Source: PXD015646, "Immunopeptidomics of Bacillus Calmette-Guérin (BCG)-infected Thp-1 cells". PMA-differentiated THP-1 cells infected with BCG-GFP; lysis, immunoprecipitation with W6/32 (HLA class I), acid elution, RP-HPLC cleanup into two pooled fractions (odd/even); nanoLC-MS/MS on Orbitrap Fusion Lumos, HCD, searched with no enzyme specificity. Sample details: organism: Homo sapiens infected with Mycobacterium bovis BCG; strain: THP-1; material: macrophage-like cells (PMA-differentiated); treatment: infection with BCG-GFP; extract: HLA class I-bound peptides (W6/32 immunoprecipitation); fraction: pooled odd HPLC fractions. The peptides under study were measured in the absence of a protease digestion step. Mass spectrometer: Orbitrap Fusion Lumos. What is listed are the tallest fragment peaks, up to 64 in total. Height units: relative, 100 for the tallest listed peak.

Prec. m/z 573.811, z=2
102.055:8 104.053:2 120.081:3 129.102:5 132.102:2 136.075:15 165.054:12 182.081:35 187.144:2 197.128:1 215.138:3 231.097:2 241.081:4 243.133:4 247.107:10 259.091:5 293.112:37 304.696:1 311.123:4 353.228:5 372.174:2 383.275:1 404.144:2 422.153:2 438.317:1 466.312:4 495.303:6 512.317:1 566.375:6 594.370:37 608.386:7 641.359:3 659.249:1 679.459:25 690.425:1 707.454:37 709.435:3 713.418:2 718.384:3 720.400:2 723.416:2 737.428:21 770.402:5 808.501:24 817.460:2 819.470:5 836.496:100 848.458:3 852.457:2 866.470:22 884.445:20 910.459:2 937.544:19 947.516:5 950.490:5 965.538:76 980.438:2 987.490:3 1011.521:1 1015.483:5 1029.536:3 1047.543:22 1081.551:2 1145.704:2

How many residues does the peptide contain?
Its length is 9 residues.

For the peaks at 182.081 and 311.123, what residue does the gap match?
For a gap of 129.042, the match is glutamate (E), with residue mass 129.043.

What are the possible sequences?
VPRIQLEEY (firm, 99%)

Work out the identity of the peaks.
- 102.055: immonium E
- 136.075: immonium Y
- 182.081: y1
- 197.128: b2
- 215.138: int(LE-CO)
- 231.097: int(EE-CO)
- 241.081: int(EE-H2O)
- 243.133: int(LE)
- 259.091: int(EE)
- 293.112: y2-H2O
- 311.123: y2
- 353.228: b3
- 372.174: int(LEE)
- 422.153: y3-H2O
- 438.317: a4
- 466.312: b4
- 495.303: int(PRIQ)
- 566.375: a5
- 594.370: b5
- 608.386: int(PRIQL)
- 679.459: a6
- 690.425: b6-NH3
- 707.454: b6
- 737.428: int(PRIQLE)
- 808.501: a7
- 819.470: b7-NH3
- 836.496: b7
- 937.544: a8
- 950.490: y7
- 965.538: b8
- 1029.536: y8-H2O
- 1047.543: y8

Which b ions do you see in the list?
b2, b3, b4, b5, b6, b7 and b8.

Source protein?
Cyclic GMP-AMP synthase (CGAS, Q8N884, Homo sapiens), residues 234 to 242.

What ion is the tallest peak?
m/z 836.496 is identified as b7, representing the first 7 residues (VPRIQLE), charge 1+.